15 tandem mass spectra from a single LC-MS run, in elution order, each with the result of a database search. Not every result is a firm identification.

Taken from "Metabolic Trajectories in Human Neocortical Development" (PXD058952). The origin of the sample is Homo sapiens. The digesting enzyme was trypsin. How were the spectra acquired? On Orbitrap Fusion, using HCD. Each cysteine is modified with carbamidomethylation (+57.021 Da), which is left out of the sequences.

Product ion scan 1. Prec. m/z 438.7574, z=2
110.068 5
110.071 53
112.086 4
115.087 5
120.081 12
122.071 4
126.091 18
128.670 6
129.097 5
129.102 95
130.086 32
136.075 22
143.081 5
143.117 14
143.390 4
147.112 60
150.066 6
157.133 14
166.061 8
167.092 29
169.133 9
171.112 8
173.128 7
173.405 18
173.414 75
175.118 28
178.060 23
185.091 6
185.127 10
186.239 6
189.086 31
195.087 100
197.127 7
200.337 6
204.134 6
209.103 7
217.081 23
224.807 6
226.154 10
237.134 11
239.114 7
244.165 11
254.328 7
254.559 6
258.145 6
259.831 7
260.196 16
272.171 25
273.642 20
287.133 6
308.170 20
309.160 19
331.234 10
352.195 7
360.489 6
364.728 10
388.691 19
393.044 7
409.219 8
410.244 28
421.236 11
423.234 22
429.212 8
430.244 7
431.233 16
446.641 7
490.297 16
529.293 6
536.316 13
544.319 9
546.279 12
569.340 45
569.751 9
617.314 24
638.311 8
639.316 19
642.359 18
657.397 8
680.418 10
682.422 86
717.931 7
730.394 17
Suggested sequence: GHLTHALK
Estimated confidence: 99%
Runners-up: n/a
Annotated peaks:
* 110.071 = imm(H)
* 129.102 = y1-H2O
* 130.086 = y1-NH3
* 147.112 = y1
* 157.133 = internal AL-CO
* 167.092 = a2
* 185.127 = internal AL
* 195.087 = b2
* 209.103 = internal HA
* 239.114 = internal TH
* 260.196 = y2
* 273.642 = b5²⁺
* 308.170 = b3
* 309.160 = b6²⁺
* 331.234 = y3
* 352.195 = internal HLT
* 409.219 = b4
* 410.244 = y7²⁺
* 423.234 = internal LTHA
* 430.244 = precursor-NH3²⁺
* 546.279 = b5
* 569.340 = y5
* 617.314 = b6
* 682.422 = y6
* 730.394 = b7

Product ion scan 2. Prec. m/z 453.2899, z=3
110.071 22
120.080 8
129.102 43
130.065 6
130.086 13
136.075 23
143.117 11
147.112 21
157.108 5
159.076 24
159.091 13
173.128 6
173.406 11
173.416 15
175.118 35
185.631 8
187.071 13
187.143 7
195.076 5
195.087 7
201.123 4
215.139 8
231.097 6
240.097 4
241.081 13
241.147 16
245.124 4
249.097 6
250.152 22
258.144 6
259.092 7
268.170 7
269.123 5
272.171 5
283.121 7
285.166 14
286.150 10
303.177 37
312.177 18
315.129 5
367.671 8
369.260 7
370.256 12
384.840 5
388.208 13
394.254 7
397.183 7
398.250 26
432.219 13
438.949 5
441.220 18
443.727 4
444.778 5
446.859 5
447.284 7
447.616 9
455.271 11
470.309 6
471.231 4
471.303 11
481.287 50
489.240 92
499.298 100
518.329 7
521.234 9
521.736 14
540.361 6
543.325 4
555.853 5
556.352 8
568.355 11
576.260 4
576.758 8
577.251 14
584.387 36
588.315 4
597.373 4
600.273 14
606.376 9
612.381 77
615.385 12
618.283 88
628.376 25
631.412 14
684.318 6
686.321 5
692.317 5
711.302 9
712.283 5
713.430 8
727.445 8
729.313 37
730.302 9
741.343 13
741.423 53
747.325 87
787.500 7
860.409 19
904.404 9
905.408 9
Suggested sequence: RLVTTGVLK[Methyl]QTK
Estimated confidence: 40%
Runners-up: n/a
Annotated peaks:
* 129.102 = y1-H2O
* 130.086 = y1-NH3
* 147.112 = y1
* 369.260 = b3
* 394.254 = y7²⁺
* 444.778 = y8²⁺
* 447.284 = precursor-H2O³⁺
* 447.616 = precursor-NH3³⁺
* 470.309 = b4
* 518.329 = y4
* 555.853 = b10²⁺
* 597.373 = b11-H2O²⁺
* 606.376 = b11²⁺
* 628.376 = b6
* 631.412 = y5
* 727.445 = b7
* 787.500 = y7

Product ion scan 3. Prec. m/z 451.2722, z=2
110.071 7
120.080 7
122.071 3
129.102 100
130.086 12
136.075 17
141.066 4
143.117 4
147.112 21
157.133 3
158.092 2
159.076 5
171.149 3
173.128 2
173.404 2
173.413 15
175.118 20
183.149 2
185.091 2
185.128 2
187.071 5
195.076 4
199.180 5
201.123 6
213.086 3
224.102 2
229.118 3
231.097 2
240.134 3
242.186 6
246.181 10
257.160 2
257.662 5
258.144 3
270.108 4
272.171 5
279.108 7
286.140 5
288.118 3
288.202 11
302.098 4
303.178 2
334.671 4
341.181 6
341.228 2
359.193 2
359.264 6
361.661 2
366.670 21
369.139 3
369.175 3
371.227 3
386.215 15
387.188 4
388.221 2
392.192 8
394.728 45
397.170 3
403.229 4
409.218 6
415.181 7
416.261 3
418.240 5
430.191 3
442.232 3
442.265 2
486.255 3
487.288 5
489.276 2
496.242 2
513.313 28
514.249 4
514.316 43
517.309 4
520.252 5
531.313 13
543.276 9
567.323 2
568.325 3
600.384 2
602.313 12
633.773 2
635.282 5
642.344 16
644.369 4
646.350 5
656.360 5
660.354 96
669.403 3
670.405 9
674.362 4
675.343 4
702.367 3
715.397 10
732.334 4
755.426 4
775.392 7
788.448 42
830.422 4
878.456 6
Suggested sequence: IKEGDIVK
Estimated confidence: 75%
Runners-up: LKEGDLVK, 25%
Mass alone cannot separate the I and L versions.
Annotated peaks (best match):
* 129.102 = y1-H2O
* 130.086 = y1-NH3
* 147.112 = y1
* 242.186 = b2
* 246.181 = y2
* 286.140 = internal GDI
* 302.098 = internal EGD
* 359.264 = y3
* 371.227 = b3
* 386.215 = y7-NH3²⁺
* 394.728 = y7²⁺
* 415.181 = internal EGDI
* 430.191 = internal KEGD
* 442.265 = precursor-H2O²⁺
* 531.313 = y5
* 543.276 = b5
* 642.344 = y6-H2O
* 656.360 = b6
* 660.354 = y6
* 755.426 = b7
* 788.448 = y7

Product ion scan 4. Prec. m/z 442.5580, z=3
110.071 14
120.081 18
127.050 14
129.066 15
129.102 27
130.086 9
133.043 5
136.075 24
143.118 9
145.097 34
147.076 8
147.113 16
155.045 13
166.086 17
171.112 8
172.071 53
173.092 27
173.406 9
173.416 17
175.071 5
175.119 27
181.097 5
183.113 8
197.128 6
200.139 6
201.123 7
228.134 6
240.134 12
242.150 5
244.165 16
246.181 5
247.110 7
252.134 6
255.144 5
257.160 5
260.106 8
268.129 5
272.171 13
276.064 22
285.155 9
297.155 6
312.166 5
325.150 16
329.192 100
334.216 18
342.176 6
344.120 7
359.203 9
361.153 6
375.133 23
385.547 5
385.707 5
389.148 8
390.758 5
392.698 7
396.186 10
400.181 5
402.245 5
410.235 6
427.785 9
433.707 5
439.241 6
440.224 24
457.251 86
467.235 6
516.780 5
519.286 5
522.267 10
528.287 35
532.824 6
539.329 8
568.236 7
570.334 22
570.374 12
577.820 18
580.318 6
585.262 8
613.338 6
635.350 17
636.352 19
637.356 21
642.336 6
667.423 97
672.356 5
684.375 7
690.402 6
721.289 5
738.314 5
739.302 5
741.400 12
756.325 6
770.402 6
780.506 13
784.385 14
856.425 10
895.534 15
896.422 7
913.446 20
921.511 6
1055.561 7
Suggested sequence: GNLGAGN[Deamidated]GNLQGPR
Estimated confidence: 98%
Runners-up: n/a
Annotated peaks:
* 155.045 = b2-NH3
* 172.071 = b2
* 175.119 = y1
* 242.150 = internal LGA
* 255.144 = y2-NH3
* 257.160 = a3
* 268.129 = b3-NH3
* 272.171 = y2
* 285.155 = b3
* 312.166 = y3-NH3
* 325.150 = b4-NH3
* 329.192 = y3
* 342.176 = b4
* 344.120 = internal GN[Deamidated]GN
* 396.186 = b5-NH3
* 400.181 = internal N[Deamidated]GNL
* 439.241 = y4-H2O
* 440.224 = y4-NH3
* 457.251 = y4
* 568.236 = b7-NH3
* 570.334 = y5
* 585.262 = b7
* 684.375 = y6
* 738.314 = b9-H2O
* 739.302 = b9-NH3
* 741.400 = y7
* 756.325 = b9
* 856.425 = y8
* 896.422 = y9-NH3
* 913.446 = y9

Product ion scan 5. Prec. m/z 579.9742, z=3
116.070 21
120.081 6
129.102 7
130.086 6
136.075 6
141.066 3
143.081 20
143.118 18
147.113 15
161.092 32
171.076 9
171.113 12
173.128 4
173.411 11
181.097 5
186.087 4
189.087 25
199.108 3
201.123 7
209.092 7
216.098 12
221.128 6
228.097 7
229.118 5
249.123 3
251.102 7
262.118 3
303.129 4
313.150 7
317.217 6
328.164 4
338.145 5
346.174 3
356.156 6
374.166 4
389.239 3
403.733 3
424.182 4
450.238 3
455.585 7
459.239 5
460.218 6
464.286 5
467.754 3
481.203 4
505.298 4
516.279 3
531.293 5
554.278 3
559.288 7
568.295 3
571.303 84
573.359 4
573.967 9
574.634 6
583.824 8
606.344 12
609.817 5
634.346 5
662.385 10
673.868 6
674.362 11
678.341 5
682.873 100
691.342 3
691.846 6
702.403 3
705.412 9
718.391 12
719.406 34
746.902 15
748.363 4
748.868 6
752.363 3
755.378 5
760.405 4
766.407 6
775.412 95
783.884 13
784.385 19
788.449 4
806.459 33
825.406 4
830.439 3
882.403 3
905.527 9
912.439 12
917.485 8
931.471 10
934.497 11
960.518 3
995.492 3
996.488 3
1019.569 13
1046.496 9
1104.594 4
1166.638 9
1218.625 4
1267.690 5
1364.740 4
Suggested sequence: none found

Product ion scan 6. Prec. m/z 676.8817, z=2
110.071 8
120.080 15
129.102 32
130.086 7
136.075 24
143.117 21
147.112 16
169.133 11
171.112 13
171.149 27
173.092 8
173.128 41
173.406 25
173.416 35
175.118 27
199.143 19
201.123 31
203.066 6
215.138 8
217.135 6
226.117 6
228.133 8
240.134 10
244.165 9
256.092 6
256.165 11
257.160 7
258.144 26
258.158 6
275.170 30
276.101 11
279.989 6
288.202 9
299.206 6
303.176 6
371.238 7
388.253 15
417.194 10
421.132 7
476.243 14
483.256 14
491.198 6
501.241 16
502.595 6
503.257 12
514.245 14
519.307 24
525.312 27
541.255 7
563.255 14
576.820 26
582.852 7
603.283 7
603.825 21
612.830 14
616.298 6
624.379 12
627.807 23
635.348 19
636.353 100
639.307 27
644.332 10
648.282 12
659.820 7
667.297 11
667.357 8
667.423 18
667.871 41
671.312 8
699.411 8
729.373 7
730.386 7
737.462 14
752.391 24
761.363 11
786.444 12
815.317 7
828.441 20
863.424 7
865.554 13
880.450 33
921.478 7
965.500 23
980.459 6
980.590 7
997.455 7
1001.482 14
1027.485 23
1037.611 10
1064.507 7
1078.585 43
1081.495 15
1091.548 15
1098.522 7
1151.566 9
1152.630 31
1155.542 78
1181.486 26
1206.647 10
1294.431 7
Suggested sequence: SLDGDKLVHIQK
Estimated confidence: 99%
Runners-up: n/a
Annotated peaks:
* 110.071 = imm(H)
* 129.102 = y1-H2O
* 130.086 = y1-NH3
* 147.112 = y1
* 173.128 = a2
* 201.123 = b2
* 257.160 = y2-H2O
* 258.144 = y2-NH3
* 275.170 = y2
* 388.253 = y3
* 483.256 = b9²⁺
* 519.307 = y9²⁺
* 525.312 = y4
* 576.820 = y10²⁺
* 603.825 = b11²⁺
* 616.298 = b6
* 624.379 = y5
* 667.871 = precursor-H2O²⁺
* 729.373 = b7
* 737.462 = y6
* 828.441 = b8
* 865.554 = y7
* 965.500 = b9
* 980.590 = y8
* 1037.611 = y9
* 1078.585 = b10
* 1152.630 = y10
* 1206.647 = b11

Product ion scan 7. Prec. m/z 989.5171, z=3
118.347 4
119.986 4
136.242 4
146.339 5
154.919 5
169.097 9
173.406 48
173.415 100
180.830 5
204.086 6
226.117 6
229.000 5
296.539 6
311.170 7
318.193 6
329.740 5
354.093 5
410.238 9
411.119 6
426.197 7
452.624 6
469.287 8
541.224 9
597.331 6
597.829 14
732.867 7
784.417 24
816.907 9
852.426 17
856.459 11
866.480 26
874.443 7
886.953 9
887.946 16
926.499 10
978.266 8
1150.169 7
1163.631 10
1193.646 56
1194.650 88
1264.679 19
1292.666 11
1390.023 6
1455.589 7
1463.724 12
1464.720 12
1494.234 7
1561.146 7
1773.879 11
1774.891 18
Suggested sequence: ALQRPSAAAPQAEN[Deamidated]GPAAAPAVAAPAATEAPK
Estimated confidence: 40%
Runners-up: ALQRPSAAAPQ[Deamidated]AENGPAAAPAVAAPAATEAPK, 20%
The peaks do not settle the modification site.
Annotated peaks (best match):
* 226.117 = internal GPA
* 311.170 = internal AAAP
* 410.238 = internal PAVAA
* 426.197 = internal PQAE
* 469.287 = b4
* 541.224 = internal PQAEN[Deamidated]
* 597.331 = y13²⁺
* 784.417 = y8
* 866.480 = b9
* 926.499 = y10
* 1193.646 = y13
* 1264.679 = y14
* 1463.724 = b15
* 1464.720 = b15 M+1
* 1773.879 = b19
* 1774.891 = b19 M+1

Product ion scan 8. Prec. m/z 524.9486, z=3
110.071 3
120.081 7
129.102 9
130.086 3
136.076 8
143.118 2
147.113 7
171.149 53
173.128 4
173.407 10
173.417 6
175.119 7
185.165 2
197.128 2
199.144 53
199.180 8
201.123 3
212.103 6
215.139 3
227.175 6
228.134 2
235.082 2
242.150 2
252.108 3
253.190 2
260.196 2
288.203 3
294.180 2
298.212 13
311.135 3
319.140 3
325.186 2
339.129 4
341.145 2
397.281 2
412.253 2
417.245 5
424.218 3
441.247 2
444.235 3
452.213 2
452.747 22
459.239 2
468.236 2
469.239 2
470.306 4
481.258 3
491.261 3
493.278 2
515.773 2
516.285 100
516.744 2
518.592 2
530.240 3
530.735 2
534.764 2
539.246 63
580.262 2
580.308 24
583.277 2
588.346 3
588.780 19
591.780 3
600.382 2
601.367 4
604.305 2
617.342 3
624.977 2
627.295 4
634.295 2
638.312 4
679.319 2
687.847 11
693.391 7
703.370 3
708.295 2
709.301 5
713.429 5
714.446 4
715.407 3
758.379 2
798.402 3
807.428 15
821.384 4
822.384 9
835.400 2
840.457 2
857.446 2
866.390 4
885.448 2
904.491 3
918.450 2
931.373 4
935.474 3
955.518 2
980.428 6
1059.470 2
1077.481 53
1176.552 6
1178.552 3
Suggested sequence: VVVVVPNEEDW[Dioxidation]KK
Estimated confidence: 90%
Runners-up: n/a
Annotated peaks:
* 129.102 = y1-H2O
* 130.086 = y1-NH3
* 147.113 = y1
* 171.149 = a2
* 197.128 = internal VP
* 199.144 = b2
* 212.103 = internal PN
* 298.212 = b3
* 341.145 = internal PNE
* 397.281 = b4
* 493.278 = y3
* 530.240 = y8-H2O²⁺
* 530.735 = y8-NH3²⁺
* 539.246 = y8²⁺
* 580.262 = y9-NH3²⁺
* 588.780 = y9²⁺
* 638.312 = y10²⁺
* 687.847 = y11²⁺
* 866.390 = y6
* 980.428 = y7
* 1059.470 = y8-H2O
* 1077.481 = y8
* 1176.552 = y9

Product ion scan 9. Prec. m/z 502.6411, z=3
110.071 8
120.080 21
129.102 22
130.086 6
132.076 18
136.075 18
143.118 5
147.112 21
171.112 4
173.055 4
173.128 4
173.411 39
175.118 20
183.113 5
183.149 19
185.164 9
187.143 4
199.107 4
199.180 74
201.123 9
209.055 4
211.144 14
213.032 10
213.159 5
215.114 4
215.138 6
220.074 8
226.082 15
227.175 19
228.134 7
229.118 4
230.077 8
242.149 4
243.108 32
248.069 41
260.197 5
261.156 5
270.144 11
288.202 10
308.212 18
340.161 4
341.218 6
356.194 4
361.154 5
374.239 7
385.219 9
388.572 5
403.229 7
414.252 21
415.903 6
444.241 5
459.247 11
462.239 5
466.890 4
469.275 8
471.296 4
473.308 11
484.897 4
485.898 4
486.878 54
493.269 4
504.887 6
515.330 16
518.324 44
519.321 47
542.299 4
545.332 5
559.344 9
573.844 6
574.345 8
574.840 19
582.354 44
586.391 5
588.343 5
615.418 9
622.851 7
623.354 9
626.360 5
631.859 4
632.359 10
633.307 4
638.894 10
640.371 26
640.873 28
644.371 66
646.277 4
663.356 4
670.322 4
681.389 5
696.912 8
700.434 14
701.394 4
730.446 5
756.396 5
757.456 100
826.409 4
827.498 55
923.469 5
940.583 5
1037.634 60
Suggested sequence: no confident match

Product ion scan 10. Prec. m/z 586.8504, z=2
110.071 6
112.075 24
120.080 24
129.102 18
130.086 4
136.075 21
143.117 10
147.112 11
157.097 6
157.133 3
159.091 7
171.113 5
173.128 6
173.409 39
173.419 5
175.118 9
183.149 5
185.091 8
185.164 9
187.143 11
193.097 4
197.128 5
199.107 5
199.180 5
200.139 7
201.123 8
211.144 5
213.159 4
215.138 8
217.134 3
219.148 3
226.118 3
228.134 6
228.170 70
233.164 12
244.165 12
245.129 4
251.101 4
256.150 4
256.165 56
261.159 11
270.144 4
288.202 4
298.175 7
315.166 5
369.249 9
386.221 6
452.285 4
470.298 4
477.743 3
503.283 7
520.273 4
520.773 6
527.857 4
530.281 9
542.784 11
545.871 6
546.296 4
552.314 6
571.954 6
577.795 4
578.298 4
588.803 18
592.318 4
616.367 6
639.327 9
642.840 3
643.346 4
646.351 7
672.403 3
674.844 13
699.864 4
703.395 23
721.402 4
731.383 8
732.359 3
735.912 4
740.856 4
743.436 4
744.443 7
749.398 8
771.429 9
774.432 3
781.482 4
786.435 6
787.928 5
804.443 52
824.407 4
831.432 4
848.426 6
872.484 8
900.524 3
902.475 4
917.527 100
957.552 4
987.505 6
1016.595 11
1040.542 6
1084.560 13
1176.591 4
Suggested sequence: K[Formyl]VLTSLGDAIK
Estimated confidence: 90%
Runners-up: n/a
Annotated peaks:
* 129.102 = a1
* 130.086 = y1-NH3
* 147.112 = y1
* 228.170 = a2
* 256.165 = b2
* 369.249 = b3
* 452.285 = b4-H2O
* 470.298 = b4
* 503.283 = y5
* 616.367 = y6
* 703.395 = y7
* 786.435 = y8-H2O
* 804.443 = y8
* 917.527 = y9
* 1016.595 = y10

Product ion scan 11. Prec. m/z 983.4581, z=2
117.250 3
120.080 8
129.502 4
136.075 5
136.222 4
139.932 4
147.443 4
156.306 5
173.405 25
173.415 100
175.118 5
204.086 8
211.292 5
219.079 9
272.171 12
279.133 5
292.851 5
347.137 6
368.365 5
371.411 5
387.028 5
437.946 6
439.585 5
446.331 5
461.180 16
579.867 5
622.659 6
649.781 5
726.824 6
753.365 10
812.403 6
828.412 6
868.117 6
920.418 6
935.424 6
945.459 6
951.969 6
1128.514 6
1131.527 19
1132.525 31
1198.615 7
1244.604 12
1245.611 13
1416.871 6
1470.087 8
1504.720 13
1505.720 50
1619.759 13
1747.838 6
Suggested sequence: M[Oxidation]AGANPYLGEEAEGLAAER at M+1
Estimated confidence: 90%
Runners-up: n/a
Annotated peaks:
* 136.075 = imm(Y)
* 175.118 = y1
* 219.079 = b2
* 347.137 = b4
* 461.180 = b5
* 945.459 = y9
* 1131.527 = y11
* 1132.525 = y11 M+1
* 1244.604 = y12
* 1245.611 = y12 M+1
* 1504.720 = y14
* 1505.720 = y14 M+1

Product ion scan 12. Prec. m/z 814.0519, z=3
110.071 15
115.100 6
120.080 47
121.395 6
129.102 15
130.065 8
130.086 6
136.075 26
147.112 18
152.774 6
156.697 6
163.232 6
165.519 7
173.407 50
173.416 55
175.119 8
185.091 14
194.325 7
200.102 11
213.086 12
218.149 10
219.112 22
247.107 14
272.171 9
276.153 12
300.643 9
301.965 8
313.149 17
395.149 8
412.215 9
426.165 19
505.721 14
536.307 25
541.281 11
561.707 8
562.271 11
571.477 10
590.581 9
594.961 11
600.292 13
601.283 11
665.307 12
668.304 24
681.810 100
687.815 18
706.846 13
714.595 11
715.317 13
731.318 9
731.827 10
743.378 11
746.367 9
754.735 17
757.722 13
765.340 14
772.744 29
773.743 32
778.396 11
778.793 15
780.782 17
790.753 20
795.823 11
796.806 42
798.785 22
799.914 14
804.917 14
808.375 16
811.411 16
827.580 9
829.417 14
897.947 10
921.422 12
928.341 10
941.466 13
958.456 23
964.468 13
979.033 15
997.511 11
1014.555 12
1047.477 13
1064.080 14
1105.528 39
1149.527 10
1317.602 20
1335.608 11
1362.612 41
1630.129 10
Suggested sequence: LRFPAEDEFPDLSAHN[Deamidated]NHMAK
Estimated confidence: 75%
Runners-up: LRFPAEDEFPDLSAHNN[Deamidated]HMAK, 15%
The peaks do not settle the modification site.
Annotated peaks (best match):
* 110.071 = imm(H)
* 120.080 = imm(F)
* 129.102 = y1-H2O
* 130.086 = y1-NH3
* 147.112 = y1
* 218.149 = y2
* 505.721 = y9²⁺
* 562.271 = y10²⁺
* 600.292 = y5
* 668.304 = y12²⁺
* 706.846 = b12-H2O²⁺
* 715.317 = y6
* 808.375 = precursor-NH3³⁺
* 811.411 = b7-H2O
* 829.417 = b7
* 958.456 = b8
* 1105.528 = b9
* 1317.602 = b11
* 1335.608 = y12

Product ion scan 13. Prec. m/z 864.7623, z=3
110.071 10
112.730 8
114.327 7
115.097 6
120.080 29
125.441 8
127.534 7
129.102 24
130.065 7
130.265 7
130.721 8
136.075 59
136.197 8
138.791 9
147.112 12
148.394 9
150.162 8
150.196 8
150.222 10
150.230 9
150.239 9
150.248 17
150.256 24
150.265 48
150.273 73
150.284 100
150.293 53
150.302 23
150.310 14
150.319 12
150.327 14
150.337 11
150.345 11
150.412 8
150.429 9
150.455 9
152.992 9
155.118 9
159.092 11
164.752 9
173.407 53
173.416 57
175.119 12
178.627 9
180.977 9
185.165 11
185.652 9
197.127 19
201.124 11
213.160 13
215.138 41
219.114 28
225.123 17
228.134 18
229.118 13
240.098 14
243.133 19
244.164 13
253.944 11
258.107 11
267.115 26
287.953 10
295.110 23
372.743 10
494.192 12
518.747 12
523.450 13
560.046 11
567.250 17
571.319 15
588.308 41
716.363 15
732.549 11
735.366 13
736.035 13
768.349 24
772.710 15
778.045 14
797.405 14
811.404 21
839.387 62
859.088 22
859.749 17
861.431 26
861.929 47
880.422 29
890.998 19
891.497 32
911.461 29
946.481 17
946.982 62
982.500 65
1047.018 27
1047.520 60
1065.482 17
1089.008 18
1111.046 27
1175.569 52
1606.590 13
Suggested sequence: EIEQEAAVELSQ[Deamidated]LRDPQHDLDR
Estimated confidence: 80%
Runners-up: n/a
Annotated peaks:
* 110.071 = imm(H)
* 175.119 = y1
* 215.138 = a2
* 225.123 = b2-H2O
* 243.133 = b2
* 797.405 = y13²⁺
* 859.088 = precursor-NH3³⁺
* 861.929 = y14²⁺
* 880.422 = y7
* 911.461 = y15²⁺
* 946.982 = y16²⁺
* 982.500 = y17²⁺
* 1047.018 = y18²⁺
* 1047.520 = y18²⁺ M+1
* 1111.046 = y19²⁺
* 1175.569 = y20²⁺

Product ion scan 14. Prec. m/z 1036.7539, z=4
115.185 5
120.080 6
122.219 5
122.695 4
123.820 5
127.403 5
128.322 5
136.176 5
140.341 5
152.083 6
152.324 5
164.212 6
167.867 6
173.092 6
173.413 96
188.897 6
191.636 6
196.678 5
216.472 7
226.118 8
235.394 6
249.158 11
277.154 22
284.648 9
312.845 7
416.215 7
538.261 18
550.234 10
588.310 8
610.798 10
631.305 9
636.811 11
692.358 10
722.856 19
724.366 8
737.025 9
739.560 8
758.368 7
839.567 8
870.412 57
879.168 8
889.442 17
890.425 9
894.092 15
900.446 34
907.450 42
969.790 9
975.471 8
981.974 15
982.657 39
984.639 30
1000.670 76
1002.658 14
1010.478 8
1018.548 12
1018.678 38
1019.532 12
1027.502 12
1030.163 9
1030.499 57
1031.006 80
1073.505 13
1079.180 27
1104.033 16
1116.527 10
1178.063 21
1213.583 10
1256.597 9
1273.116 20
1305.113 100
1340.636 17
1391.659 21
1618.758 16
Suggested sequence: YLLSQSSQPQSAATAPSAM[Oxidation]FPYPGQHGPAHPAFSIGSPSR at M+2
Estimated confidence: 80%
Runners-up: YLLSQSSQPQ[Deamidated]SAATAPSAM[Oxidation]FPYPGQHGPAHPAFSIGSPSR at M+1, 5%
Deamidation and a 13C precursor both add about 1 Da.
Annotated peaks (best match):
* 120.080 = imm(F)
* 226.118 = internal GPA
* 249.158 = a2
* 277.154 = b2
* 416.215 = internal LSQS
* 550.234 = internal PSAM[Oxidation]F
* 692.358 = b6
* 870.412 = y25³⁺
* 889.442 = b8-H2O
* 890.425 = b8-NH3
* 894.092 = y26³⁺
* 900.446 = y18²⁺
* 907.450 = b8
* 981.974 = y19²⁺
* 1030.499 = y20²⁺
* 1031.006 = y20²⁺ M+1
* 1079.180 = y32³⁺
* 1104.033 = y21²⁺
* 1256.597 = y24²⁺
* 1273.116 = y25-CH4SO²⁺
* 1305.113 = y25²⁺
* 1340.636 = y26²⁺

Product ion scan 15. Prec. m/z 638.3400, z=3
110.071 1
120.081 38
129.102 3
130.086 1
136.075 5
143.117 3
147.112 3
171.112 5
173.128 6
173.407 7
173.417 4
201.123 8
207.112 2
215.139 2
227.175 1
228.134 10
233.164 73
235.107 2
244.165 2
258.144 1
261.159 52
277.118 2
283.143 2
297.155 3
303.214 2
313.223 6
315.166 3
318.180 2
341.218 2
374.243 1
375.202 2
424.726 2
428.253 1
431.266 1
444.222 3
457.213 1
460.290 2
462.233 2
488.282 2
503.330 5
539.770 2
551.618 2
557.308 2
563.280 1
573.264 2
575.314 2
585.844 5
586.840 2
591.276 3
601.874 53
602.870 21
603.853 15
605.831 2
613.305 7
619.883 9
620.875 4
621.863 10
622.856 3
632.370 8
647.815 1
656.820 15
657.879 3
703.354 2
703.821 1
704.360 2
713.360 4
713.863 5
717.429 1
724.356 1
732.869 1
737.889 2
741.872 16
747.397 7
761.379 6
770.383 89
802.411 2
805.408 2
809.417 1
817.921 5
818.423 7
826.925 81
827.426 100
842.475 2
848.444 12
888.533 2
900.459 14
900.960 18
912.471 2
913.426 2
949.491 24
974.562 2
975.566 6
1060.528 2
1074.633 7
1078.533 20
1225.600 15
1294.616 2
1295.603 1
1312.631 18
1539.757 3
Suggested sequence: INSFLEKEGM[Oxidation]EKIAER at M+3
Estimated confidence: 60%
Runners-up: n/a
Annotated peaks:
* 120.081 = imm(F)
* 228.134 = b2
* 297.155 = b3-H2O
* 315.166 = b3
* 375.202 = y3
* 444.222 = b4-H2O
* 462.233 = b4
* 488.282 = y4
* 539.770 = y9²⁺
* 557.308 = b5-H2O
* 575.314 = b5
* 647.815 = b11²⁺
* 704.360 = b6
* 949.491 = y8
* 1060.528 = y9-H2O
* 1078.533 = y9
* 1294.616 = b11